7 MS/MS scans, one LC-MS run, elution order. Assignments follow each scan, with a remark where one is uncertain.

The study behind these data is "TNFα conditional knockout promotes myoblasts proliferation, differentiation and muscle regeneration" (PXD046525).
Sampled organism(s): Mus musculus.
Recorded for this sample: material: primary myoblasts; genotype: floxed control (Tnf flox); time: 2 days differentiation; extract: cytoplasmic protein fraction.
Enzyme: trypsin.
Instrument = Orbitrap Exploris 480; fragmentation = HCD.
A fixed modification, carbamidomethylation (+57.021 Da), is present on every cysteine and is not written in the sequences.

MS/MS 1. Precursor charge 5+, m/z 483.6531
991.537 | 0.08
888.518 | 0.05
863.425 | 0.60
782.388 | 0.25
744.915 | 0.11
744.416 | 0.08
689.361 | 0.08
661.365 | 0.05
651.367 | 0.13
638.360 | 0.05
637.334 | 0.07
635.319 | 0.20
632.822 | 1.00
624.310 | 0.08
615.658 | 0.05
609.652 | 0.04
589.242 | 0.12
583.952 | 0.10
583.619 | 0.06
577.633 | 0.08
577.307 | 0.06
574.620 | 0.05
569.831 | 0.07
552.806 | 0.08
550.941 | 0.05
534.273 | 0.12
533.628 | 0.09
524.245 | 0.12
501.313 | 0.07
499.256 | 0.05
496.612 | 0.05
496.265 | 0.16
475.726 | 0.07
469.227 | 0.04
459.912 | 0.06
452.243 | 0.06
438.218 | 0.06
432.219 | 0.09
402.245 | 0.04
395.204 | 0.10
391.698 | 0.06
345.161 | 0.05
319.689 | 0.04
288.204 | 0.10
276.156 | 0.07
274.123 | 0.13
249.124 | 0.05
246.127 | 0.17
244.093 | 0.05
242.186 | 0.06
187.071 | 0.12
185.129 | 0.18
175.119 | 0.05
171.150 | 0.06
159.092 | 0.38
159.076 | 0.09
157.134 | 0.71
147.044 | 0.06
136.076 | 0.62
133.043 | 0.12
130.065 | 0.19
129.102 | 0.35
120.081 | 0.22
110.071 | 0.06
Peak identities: 175.119 = y1 +R; 402.245 = y4 +LGG; 501.313 = y5 +V; 319.689 = y6^2+ +H; 888.518 = y8 +HL; 569.831 = y10^2+ +HI; 651.367 = y11^2+ +Y; 744.416 = y13^2+ +SV; 496.612 = y13^3+; 577.307 = y16^3+ +GGQ; 615.658 = y17^3+ +D; 499.256 = b5; 171.150 = a2; 110.071 = imm(H); 136.076 = imm(Y); 744.915 = y13^2+ isotope
Proposed peptide: VVNEGADGGQSVYHIHLHVLGGR
Reliability: 0.98

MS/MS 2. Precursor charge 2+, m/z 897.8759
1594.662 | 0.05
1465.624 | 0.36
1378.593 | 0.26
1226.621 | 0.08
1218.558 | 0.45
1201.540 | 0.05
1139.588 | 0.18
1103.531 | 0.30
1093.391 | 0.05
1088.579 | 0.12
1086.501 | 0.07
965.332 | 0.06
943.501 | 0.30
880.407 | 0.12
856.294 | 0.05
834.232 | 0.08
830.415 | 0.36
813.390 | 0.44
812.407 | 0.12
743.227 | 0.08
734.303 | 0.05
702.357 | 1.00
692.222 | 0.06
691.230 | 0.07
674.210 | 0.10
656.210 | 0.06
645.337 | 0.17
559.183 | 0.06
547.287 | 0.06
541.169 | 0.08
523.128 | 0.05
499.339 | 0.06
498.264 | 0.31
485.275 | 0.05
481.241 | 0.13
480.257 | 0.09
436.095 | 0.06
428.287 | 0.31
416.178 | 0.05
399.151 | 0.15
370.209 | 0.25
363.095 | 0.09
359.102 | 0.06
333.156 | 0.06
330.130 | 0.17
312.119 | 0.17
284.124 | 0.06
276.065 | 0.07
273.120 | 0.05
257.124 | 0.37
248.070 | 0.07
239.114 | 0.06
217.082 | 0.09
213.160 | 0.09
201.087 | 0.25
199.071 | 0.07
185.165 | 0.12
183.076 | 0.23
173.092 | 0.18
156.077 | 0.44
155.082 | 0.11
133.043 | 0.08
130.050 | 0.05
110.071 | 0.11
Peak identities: 156.077 = y1 +H; 257.124 = y2 +T; 370.209 = y3 +L; 498.264 = y4 +Q; 645.337 = y5 +F; 702.357 = y6 +G; 830.415 = y7 +Q; 943.501 = y8 +L; 1103.531 = y9 +C; 1218.558 = y10 +D; 1378.593 = y11 +C; 1465.624 = y12 +S; 1594.662 = y13 +E; 201.087 = b2 +EA; 330.130 = b3 +E; 692.222 = b6 +SCD; 965.332 = b8 +CL; 1093.391 = b9 +Q; 239.114 = y2-H2O; 480.257 = y4-H2O; 481.241 = y4-NH3; 812.407 = y7-H2O; 813.390 = y7-NH3; 1086.501 = y9-NH3; 1201.540 = y10-NH3; 183.076 = b2-H2O; 312.119 = b3-H2O; 399.151 = b4-H2O; 559.183 = b5-H2O; 674.210 = b6-H2O; 173.092 = a2; 199.071 = ES-H2O internal; 217.082 = ES internal; 248.070 = SC internal; 276.065 = CD internal; 333.156 = QGF internal; 363.095 = SCD internal; 436.095 = CDC internal; 523.128 = SCDC internal; 110.071 = imm(H); 133.043 = imm(C(cam))
Proposed peptide: EAESCDCLQGFQLTH
Reliability: 0.99

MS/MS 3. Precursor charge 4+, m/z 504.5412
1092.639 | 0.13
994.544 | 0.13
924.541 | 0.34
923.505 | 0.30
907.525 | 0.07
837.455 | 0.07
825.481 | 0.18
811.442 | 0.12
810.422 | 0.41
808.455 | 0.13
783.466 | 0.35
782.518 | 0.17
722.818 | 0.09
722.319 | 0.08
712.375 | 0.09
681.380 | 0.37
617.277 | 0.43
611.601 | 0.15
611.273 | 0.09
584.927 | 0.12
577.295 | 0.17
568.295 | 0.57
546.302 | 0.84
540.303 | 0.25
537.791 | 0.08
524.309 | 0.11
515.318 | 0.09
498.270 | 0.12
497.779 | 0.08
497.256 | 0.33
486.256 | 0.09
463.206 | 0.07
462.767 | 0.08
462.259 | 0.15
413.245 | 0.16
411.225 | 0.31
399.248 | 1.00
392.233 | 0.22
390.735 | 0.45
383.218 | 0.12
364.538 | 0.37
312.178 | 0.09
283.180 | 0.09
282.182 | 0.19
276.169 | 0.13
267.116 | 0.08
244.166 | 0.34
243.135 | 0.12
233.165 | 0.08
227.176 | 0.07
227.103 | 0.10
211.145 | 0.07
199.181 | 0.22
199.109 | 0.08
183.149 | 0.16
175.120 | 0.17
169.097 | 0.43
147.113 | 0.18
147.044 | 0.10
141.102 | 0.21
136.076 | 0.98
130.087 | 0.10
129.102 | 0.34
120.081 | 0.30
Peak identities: 175.120 = y1 +R; 312.178 = y2 +H; 383.218 = y3 +A; 497.256 = y4 +N; 568.295 = y5 +A; 681.380 = y6 +I; 810.422 = y7 +E; 923.505 = y8 +L; 462.259 = y8^2+; 994.544 = y9 +A; 497.779 = y9^2+; 546.302 = y10^2+ +P; 364.538 = y10^3+; 515.318 = b5; 825.481 = b8 +QS[Dehydrated]I; 413.245 = b8^2+; 924.541 = b9 +V; 1092.639 = b11 +PA; 537.791 = y10-NH3^2+; 808.455 = b8-NH3; 907.525 = b9-NH3; 282.182 = S[Dehydrated]IV internal; 411.225 = PALE internal; 524.309 = PALEI internal
Proposed peptide: KISSVQS[Dehydrated]IVPALEIANAHR
Reliability: 0.75
Alternative assignments: KIS[Dehydrated]SVQSIVPALEIANAHR (confidence 0.05); KISS[Dehydrated]VQSIVPALEIANAHR (confidence 0.05)

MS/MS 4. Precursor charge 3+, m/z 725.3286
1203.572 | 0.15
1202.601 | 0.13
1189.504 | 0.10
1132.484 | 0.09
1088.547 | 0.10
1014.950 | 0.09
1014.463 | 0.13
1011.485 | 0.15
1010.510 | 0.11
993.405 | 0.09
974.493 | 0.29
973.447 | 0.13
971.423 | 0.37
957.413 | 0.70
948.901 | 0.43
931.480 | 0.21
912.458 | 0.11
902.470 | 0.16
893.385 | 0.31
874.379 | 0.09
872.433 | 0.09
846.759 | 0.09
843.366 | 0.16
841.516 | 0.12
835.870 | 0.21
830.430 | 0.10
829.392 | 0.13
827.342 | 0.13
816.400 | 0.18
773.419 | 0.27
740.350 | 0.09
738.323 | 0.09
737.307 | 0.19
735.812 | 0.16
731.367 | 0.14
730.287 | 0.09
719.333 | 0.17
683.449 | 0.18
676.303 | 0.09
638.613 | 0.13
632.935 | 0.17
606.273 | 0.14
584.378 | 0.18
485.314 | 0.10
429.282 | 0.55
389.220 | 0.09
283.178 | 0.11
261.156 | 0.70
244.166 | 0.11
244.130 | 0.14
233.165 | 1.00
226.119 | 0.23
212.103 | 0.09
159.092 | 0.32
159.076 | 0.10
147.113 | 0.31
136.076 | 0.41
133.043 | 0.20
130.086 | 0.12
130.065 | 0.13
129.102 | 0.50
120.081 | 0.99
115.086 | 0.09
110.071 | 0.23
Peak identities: no assignments
Proposed peptide: unassigned

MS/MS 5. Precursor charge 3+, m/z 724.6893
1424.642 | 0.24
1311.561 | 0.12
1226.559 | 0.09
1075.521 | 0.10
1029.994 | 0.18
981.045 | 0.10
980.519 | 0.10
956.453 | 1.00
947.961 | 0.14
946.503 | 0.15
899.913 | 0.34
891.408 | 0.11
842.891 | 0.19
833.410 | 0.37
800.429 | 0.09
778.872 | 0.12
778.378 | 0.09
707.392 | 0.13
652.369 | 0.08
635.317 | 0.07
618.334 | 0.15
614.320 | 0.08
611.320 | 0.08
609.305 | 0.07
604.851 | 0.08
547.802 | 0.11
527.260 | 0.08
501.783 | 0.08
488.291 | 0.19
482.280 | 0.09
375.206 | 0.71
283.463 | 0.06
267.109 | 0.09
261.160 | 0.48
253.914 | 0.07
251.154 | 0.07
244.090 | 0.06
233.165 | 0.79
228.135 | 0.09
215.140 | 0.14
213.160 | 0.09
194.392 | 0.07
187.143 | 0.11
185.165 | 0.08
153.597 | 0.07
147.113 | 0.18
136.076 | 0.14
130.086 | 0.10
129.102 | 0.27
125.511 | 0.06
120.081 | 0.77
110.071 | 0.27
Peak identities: 147.113 = y1 +K; 375.206 = y3 +PM; 833.410 = y7; 946.503 = y8 +I; 778.378 = y13^2+; 842.891 = y14^2+ +E; 899.913 = y15^2+ +N; 956.453 = y16^2+ +L; 1029.994 = y17^2+ +F; 261.160 = b2 +LF; 488.291 = b4 +LN; 1226.559 = b10; 129.102 = y1-H2O; 130.086 = y1-NH3; 891.408 = y15-NH3^2+; 233.165 = a2; 187.143 = IT-CO internal; 215.140 = IT internal; 228.135 = LN internal; 120.081 = imm(F)
Proposed peptide: LFLNETQTQEITEDIPMK plus a sodium ion in place of a proton (+21.982 Da), site not determined
Reliability: 0.90

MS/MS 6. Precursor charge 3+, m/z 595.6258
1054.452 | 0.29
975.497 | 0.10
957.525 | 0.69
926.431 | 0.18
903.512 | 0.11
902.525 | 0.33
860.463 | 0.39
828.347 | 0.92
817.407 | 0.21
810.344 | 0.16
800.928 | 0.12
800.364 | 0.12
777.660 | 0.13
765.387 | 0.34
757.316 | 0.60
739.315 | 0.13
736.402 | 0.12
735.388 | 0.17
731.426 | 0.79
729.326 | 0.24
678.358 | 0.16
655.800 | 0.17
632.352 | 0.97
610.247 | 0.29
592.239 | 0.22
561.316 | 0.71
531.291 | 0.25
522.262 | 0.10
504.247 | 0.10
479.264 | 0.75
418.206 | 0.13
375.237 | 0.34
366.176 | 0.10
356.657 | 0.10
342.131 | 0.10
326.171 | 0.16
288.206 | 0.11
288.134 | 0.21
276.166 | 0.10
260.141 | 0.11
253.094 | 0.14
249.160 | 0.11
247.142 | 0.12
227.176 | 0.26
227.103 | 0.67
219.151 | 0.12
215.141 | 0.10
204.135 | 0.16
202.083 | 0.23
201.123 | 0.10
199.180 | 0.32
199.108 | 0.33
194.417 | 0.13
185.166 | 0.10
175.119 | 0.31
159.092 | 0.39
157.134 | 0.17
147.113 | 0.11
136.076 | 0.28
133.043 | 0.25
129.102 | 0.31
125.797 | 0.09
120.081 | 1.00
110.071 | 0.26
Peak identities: 175.119 = y1 +R; 276.166 = y2 +T; 375.237 = y3 +V; 561.316 = y4 +W; 632.352 = y5 +A; 731.426 = y6 +V; 860.463 = y7 +E; 957.525 = y8 +P; 479.264 = y8^2+; 253.094 = b2 +N[Deamidated]H; 366.176 = b3 +I; 610.247 = b5 +ED; 757.316 = b6 +F; 828.347 = b7 +A; 1054.452 = b9 +PE; 592.239 = b5-H2O; 739.315 = b6-H2O; 810.344 = b7-H2O; 729.326 = a6; 800.364 = a7; 199.108 = PE-CO internal; 201.123 = VT internal; 227.103 = PE internal; 326.171 = PEV internal; 110.071 = imm(H); 120.081 = imm(F); 159.092 = imm(W)
Proposed peptide: N[Deamidated]HIEDFAPEVAWVTR
Reliability: 0.98

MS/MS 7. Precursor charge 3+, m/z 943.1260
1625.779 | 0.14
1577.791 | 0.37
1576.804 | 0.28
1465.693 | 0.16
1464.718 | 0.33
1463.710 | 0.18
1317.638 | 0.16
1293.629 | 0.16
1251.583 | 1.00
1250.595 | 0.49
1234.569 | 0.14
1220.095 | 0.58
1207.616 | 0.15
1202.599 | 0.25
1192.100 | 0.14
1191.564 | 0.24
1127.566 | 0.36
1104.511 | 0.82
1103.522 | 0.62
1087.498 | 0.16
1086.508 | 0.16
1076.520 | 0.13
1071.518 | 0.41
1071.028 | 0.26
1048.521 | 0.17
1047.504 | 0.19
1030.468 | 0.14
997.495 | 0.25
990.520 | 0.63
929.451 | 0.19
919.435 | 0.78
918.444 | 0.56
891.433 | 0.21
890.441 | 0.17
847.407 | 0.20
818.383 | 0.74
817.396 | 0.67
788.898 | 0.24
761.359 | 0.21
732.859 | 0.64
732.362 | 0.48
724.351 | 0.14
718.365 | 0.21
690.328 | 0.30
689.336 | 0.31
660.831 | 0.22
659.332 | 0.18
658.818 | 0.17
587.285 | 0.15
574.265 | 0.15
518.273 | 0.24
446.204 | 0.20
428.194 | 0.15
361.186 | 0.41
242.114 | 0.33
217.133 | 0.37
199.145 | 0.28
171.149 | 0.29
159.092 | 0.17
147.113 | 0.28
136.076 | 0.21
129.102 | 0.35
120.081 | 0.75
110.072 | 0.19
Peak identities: 147.113 = y1 +K; 518.273 = y4 +NWA; 690.328 = y6 +GN[Deamidated]; 761.359 = y7 +A; 818.383 = y8 +G; 919.435 = y9 +T; 1047.504 = y10 +Q; 1104.511 = y11 +G; 1251.583 = y12 +F; 1625.779 = y15 +NFI; 997.495 = y18^2+ +RPD; 1071.028 = y19^2+ +F; 1127.566 = y20^2+ +L; 1191.564 = y21^2+ +Q; 1220.095 = y22^2+ +G; 1293.629 = y23^2+ +F; 242.114 = b3 +SGP; 446.204 = b5 +FG; 574.265 = b6 +Q; 990.520 = b9 +LFR; 1202.599 = b11 +PD; 658.818 = b12^2+ +N; 1463.710 = b13 +F; 732.362 = b13^2+; 1576.804 = b14 +I; 788.898 = b14^2+; 129.102 = y1-H2O; 1030.468 = y10-NH3; 1086.508 = y11-H2O; 1087.498 = y11-NH3; 1234.569 = y12-NH3; 428.194 = b5-H2O; 817.396 = b8-NH3; 587.285 = PDNFI internal; 120.081 = imm(F); 159.092 = imm(W); 732.859 = b13^2+ isotope; 1464.718 = b13 isotope
Proposed peptide: SGPFGQLFRPDNFIFGQTGAGN[Deamidated]NWAK
Reliability: 0.90